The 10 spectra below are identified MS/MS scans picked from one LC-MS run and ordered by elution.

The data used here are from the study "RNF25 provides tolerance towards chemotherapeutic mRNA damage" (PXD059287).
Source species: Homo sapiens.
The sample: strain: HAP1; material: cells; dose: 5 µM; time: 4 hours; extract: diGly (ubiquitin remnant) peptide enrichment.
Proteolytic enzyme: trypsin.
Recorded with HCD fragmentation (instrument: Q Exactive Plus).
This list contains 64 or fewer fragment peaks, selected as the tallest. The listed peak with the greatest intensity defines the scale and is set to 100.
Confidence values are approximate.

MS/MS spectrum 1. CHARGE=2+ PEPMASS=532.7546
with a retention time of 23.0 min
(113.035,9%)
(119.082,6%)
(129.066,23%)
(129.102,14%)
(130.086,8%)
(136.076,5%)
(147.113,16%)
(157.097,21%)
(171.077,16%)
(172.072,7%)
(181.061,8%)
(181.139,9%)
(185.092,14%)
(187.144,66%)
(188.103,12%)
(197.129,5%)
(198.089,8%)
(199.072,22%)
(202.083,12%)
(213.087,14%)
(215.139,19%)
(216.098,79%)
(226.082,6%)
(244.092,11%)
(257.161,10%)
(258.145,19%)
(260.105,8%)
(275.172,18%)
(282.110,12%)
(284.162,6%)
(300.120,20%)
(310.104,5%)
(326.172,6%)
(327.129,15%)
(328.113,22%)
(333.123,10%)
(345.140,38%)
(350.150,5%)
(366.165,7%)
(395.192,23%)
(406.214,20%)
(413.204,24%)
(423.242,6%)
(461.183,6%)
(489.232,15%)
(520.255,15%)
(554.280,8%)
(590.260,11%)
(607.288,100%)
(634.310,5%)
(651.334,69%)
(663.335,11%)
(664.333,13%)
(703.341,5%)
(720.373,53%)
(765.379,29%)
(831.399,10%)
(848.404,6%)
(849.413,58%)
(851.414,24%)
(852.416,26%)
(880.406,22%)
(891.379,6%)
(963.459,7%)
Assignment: TNEISNMQK
Confidence in the match: 0.99
Molecular formula: C42H73N13O17S
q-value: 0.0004
Protein's organism: Homo sapiens
Peak identities:
ion	m/z
y1 +K	147.113
y2 +Q	275.172
y3 +M	406.214
y4 +N	520.255
y5 +S	607.288
y6 +I	720.373
y7 +E	849.413
y8 +N	963.459
b2 +TN	216.098
b3 +E	345.140
y1-H2O	129.102
y1-NH3	130.086
y2-H2O	257.161
y2-NH3	258.145
y5-NH3	590.260
y6-NH3	703.341
y7-H2O	831.399
b2-H2O	198.089
b2-NH3	199.072
b3-H2O	327.129
b3-NH3	328.113
a2	188.103
int. SN	202.083
int. NE-H2O	226.082
int. NE	244.092
int. MQ	260.105
int. SNM	333.123
int. SNMQ	461.183

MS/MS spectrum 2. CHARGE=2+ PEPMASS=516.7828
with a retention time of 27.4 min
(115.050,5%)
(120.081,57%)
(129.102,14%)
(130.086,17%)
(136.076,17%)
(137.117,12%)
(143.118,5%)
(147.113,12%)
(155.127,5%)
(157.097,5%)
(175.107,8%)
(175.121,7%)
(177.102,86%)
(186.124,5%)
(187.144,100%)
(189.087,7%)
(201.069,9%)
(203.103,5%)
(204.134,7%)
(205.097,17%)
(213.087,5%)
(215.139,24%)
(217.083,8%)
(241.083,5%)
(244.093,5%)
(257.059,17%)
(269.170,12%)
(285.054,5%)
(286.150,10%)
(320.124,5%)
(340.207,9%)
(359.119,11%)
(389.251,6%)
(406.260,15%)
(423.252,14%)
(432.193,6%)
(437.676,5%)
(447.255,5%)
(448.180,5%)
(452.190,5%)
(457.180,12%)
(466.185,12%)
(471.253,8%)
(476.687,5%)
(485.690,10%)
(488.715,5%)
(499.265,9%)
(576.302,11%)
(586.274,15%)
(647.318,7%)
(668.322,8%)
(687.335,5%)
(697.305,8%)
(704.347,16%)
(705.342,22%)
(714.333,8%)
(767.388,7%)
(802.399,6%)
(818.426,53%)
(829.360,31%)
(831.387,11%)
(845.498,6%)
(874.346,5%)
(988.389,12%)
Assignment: TIIEEQATK
Confidence in the match: 0.99
Molecular formula: C44H77N11O17
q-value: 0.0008
Protein's organism: Homo sapiens
Peak identities:
ion	m/z
y1 +K	147.113
y4 +QAT	447.255
y5 +E	576.302
y6 +E	705.342
y7 +I	818.426
b2 +TI	215.139
y1-H2O	129.102
y1-NH3	130.086
y6-H2O	687.335
b7-H2O	767.388
a2	187.144

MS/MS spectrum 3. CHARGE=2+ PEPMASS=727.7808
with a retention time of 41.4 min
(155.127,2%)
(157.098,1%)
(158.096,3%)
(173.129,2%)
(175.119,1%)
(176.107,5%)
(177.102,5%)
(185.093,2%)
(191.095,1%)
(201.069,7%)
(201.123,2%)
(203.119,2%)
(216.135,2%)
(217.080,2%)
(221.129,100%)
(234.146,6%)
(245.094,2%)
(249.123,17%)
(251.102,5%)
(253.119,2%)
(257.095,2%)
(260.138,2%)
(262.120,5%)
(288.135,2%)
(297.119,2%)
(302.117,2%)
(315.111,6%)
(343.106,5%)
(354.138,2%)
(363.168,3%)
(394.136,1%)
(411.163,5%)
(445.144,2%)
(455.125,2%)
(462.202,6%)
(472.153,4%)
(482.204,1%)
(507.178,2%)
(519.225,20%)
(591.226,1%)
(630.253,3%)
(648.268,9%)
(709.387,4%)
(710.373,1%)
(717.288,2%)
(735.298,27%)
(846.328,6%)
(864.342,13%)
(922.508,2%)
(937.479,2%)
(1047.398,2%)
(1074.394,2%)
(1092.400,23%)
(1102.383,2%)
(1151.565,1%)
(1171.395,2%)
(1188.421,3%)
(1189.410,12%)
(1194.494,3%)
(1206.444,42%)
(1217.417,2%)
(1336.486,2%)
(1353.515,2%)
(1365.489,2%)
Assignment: TFNC[+125.0477]ESEGC[+125.0477]SK
Confidence in the match: 0.90
Protein's organism: Homo sapiens
Peak identities:
ion	m/z
y2 +SK	234.146
y3 +C[+125.0477]	462.202
y4 +G	519.225
y5 +E	648.268
y6 +S	735.298
y7 +E	864.342
y8 +C[+125.0477]	1092.400
y9 +N	1206.444
y10 +F	1353.515
b2 +TF	249.123
b3 +N	363.168
b4 +C[+125.0477]	591.226
y2-H2O	216.135
y5-H2O	630.253
y6-H2O	717.288
y7-H2O	846.328
y8-H2O	1074.394
y9-H2O	1188.421
y9-NH3	1189.410
y10-NH3	1336.486
a2	221.129
int. ES	217.080
int. FN	262.120
int. NC[+125.0477]-CO	315.111
int. NC[+125.0477]	343.106
int. NC[+125.0477]E	472.153

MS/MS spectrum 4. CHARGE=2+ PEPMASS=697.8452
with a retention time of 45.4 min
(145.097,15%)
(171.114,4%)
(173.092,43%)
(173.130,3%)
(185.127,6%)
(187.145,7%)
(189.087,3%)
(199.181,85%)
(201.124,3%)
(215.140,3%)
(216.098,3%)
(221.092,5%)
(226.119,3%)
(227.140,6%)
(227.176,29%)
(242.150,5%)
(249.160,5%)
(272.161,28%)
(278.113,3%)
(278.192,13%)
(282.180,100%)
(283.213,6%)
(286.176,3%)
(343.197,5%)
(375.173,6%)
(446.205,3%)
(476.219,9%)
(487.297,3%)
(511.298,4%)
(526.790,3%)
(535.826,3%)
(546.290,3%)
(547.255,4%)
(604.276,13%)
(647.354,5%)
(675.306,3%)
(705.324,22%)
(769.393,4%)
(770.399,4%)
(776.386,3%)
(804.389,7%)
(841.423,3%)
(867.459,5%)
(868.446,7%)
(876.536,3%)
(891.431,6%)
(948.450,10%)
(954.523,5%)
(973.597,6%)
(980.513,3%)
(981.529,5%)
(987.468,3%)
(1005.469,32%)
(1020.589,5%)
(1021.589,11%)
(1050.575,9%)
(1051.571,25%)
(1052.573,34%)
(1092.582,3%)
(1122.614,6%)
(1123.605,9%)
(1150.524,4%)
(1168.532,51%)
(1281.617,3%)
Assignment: IIYGGSVTGATC[+125.0477]K
Confidence in the match: 0.90
Protein's organism: Homo sapiens
Peak identities:
ion	m/z
y2 +C[+125.0477]K	375.173
y3 +T	476.219
y4 +A	547.255
y5 +G	604.276
y6 +T	705.324
y7 +V	804.389
y8 +S	891.431
y9 +G	948.450
y10 +G	1005.469
y11 +Y	1168.532
y12 +I	1281.617
b2 +II	227.176
y11-H2O	1150.524
a2	199.181
int. YGG	278.113

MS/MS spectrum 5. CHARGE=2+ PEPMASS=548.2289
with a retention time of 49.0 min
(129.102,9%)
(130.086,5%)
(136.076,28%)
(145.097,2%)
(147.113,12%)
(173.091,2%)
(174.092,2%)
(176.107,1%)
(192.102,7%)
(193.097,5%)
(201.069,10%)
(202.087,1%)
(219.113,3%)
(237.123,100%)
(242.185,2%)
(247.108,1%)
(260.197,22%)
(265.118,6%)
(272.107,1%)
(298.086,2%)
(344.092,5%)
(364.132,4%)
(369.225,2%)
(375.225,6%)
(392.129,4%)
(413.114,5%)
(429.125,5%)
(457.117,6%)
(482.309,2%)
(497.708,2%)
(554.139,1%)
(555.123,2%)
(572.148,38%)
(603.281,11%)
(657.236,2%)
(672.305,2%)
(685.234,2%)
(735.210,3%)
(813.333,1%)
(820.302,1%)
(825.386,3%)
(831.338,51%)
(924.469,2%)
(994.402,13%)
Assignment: TYC[+125.0477]C[+125.0477]DLK
Confidence in the match: 0.90
Protein's organism: Homo sapiens
Peak identities:
ion	m/z
y1 +K	147.113
y2 +L	260.197
y3 +D	375.225
y4 +C[+125.0477]	603.281
y5 +C[+125.0477]	831.338
y6 +Y	994.402
y6²⁺	497.708
b2 +TY	265.118
y1-H2O	129.102
y1-NH3	130.086
y2-H2O	242.185
y5-H2O	813.333
b2-H2O	247.108
a2	237.123
int. C[+125.0477]D	344.092
int. YC[+125.0477]-CO	364.132
int. YC[+125.0477]	392.129
int. C[+125.0477]C[+125.0477]D	572.148
int. C[+125.0477]C[+125.0477]DL	685.234
int. YC[+125.0477]C[+125.0477]D	735.210
imm. Y	136.076

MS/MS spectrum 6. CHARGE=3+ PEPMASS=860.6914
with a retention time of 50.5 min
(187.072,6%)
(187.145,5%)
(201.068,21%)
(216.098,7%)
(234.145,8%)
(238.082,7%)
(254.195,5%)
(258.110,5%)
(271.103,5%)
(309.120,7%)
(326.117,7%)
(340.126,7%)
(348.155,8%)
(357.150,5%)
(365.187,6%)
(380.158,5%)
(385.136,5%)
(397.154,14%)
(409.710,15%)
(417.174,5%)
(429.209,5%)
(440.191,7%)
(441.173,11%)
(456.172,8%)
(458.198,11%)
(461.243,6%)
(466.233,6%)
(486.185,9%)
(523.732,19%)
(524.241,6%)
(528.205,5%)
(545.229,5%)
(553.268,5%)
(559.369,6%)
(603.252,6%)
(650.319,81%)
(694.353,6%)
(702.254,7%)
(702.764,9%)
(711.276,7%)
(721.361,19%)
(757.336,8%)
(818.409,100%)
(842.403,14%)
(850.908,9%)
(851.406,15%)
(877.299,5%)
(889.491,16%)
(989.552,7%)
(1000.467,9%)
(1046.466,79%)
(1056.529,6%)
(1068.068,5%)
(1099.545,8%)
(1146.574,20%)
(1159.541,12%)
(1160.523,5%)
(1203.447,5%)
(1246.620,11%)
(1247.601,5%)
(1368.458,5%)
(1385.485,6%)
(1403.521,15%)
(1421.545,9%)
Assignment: GGAGNTSTSC[+125.0477]GDSNSIC[+125.0477]PAPSTMSK
Confidence in the match: 0.90
Protein's organism: Homo sapiens
Peak identities:
ion	m/z
y2 +SK	234.145
y3 +M	365.187
y4 +T	466.233
y5 +S	553.268
y6 +P	650.319
y7 +A	721.361
y8 +P	818.409
y8²⁺	409.710
y9 +C[+125.0477]	1046.466
y9²⁺	523.732
y10 +I	1159.541
b5	357.150
b6 +T	458.198
b7 +S	545.229
b15	1421.545
y3-NH3	348.155
b5-NH3	340.126
b6-H2O	440.191
b6-NH3	441.173
b7-NH3	528.205
b15-H2O	1403.521
int. NT	216.098
int. C[+125.0477]P	326.117
int. C[+125.0477]PA	397.154

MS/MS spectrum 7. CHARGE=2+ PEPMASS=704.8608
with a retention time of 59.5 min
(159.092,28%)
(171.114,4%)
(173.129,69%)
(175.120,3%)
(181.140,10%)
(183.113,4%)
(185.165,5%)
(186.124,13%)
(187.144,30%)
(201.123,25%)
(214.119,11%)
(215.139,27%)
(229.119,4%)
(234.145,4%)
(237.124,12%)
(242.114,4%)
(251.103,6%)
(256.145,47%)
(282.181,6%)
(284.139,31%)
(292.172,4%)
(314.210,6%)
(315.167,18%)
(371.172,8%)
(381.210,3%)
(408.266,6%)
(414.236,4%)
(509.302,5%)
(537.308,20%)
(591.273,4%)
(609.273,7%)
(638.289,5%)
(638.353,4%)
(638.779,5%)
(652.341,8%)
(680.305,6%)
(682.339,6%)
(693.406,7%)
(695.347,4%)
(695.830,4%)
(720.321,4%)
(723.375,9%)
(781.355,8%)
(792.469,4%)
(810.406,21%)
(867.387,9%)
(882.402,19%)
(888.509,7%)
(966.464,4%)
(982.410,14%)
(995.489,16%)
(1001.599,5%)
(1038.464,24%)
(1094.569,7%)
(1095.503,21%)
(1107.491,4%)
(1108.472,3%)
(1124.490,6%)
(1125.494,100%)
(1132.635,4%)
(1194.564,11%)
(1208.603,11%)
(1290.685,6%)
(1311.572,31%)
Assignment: TVNVITTAC[+125.0477]FSK
Confidence in the match: 0.90
Protein's organism: Homo sapiens
Peak identities:
ion	m/z
y2 +SK	234.145
y3 +F	381.210
y4 +C[+125.0477]	609.273
y5 +A	680.305
y6 +T	781.355
y7 +T	882.402
y8 +I	995.489
y9 +V	1094.569
y10 +N	1208.603
b2 +TV	201.123
b3 +N	315.167
b4 +V	414.236
b2-H2O	183.113
b5-H2O	509.302
a2	173.129
int. VIT	314.210

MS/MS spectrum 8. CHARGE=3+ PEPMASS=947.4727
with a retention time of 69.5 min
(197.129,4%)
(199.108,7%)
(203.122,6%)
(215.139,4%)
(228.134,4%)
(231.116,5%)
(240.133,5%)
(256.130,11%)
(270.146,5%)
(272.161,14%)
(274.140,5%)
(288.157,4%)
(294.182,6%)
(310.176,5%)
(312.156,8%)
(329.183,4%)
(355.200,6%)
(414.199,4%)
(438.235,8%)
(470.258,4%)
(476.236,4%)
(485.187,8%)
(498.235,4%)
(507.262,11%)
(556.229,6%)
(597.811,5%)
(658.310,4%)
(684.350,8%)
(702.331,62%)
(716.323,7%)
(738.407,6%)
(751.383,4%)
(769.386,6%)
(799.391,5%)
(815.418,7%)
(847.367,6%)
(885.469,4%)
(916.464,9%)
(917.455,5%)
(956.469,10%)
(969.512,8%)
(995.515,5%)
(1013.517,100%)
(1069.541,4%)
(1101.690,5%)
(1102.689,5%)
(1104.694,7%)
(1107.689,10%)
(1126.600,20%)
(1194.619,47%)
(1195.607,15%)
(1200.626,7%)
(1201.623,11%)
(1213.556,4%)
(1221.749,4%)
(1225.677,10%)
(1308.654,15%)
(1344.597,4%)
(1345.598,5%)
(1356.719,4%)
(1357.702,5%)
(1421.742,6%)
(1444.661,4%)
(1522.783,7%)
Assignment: VATPVDWK[+114.0429]DGDSVMVLPTIPEEEAK
Confidence in the match: 0.90
Molecular formula: C125H198N30O43S
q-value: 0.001
Protein's organism: Homo sapiens
Peak identities:
ion	m/z
y4	476.236
y6 +PE	702.331
y7 +I	815.418
y8 +T	916.464
y9 +P	1013.517
y9²⁺	507.262
y10 +L	1126.600
y11 +V	1225.677
y12 +M	1356.719
b3 +VAT	272.161
b7	769.386
y3-H2O	329.183
y9-H2O	995.515
b7-H2O	751.383
int. PV	197.129
int. TP	199.108
int. VM-CO	203.122
int. TI	215.139
int. VM	231.116
int. ATP	270.146
int. PVD	312.156
int. PEEE	485.187
int. PVDW	498.235
int. PEEEA	556.229

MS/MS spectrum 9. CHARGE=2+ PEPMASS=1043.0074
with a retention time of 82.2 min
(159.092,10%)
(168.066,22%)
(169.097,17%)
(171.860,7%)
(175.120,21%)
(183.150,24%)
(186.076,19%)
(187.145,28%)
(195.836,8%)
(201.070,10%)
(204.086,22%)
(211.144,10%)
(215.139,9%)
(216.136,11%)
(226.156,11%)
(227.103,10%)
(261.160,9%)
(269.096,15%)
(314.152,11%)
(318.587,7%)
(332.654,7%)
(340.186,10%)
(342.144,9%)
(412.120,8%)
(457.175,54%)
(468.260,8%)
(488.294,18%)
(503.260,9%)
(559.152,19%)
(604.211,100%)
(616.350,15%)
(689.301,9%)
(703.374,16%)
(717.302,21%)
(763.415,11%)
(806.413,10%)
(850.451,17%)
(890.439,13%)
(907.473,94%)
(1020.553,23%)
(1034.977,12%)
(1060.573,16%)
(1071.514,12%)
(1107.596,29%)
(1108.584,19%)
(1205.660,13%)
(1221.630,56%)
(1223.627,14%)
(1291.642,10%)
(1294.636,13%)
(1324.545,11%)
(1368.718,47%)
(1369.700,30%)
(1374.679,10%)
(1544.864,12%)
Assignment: C[+125.0477]LDM[+15.9949]IFNSIGSFQAK[+114.0429]R
Confidence in the match: 0.90
Protein's organism: Homo sapiens
Peak identities:
ion	m/z
y1 +R	175.120
y3 +AK[+114.0429]	488.294
y4 +Q	616.350
y5 +F	763.415
y6 +S	850.451
y7 +G	907.473
y8 +I	1020.553
y9 +S	1107.596
y10 +N	1221.630
y11 +F	1368.718
b2 +C[+125.0477]L	342.144
b3 +D	457.175
b4 +M[+15.9949]	604.211
b5 +I	717.302
y7-NH3	890.439
y13-NH3²⁺	806.413
a1	201.070
a2	314.152
a5	689.301
int. IF	261.160

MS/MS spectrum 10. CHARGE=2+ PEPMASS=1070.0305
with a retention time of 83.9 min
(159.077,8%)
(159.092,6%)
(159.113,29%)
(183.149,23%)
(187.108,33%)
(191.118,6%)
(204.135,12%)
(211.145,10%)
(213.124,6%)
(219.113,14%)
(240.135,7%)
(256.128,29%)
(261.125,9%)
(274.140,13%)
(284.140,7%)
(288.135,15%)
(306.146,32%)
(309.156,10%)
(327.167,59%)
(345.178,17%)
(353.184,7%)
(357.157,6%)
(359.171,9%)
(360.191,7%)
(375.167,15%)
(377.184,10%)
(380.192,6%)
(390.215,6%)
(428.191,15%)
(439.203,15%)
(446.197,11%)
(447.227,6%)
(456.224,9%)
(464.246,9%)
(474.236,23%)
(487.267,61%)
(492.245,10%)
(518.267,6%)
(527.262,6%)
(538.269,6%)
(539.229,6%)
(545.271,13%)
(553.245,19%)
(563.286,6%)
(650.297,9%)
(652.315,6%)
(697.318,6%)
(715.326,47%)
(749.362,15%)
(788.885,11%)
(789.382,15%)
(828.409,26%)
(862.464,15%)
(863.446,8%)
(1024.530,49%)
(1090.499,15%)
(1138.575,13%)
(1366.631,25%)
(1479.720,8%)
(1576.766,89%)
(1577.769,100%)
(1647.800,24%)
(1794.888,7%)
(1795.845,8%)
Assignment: SVSAFAPIC[+125.0477]NPVLC[+125.0477]PWGK
Confidence in the match: 0.90
Protein's organism: Homo sapiens
Peak identities:
ion	m/z
y2 +GK	204.135
y3 +W	390.215
y4 +P	487.267
y5 +C[+125.0477]	715.326
y6 +L	828.409
y8 +PV	1024.530
y9 +N	1138.575
y10 +C[+125.0477]	1366.631
y11 +I	1479.720
y12 +P	1576.766
y12²⁺	788.885
y13 +A	1647.800
y14 +F	1794.888
b2 +SV	187.108
b3 +S	274.140
b4 +A	345.178
b5 +F	492.245
b6 +A	563.286
b3-H2O	256.128
b4-H2O	327.167
b5-H2O	474.236
b6-H2O	545.271
a2	159.113
int. SA	159.077
int. PI-CO	183.149
int. AF-CO	191.118
int. PI	211.145
int. AF	219.113
int. PW	284.140
int. SAF-H2O	288.135
int. SAF	306.146
int. SAFA	377.184
int. PIC[+125.0477]	439.203
int. PVLC[+125.0477]	538.269
int. C[+125.0477]NPV	539.229
int. PIC[+125.0477]N	553.245
int. PIC[+125.0477]NP	650.297
int. PIC[+125.0477]NPV	749.362
imm. W	159.092
y12²⁺+i	789.382
y12+i	1577.769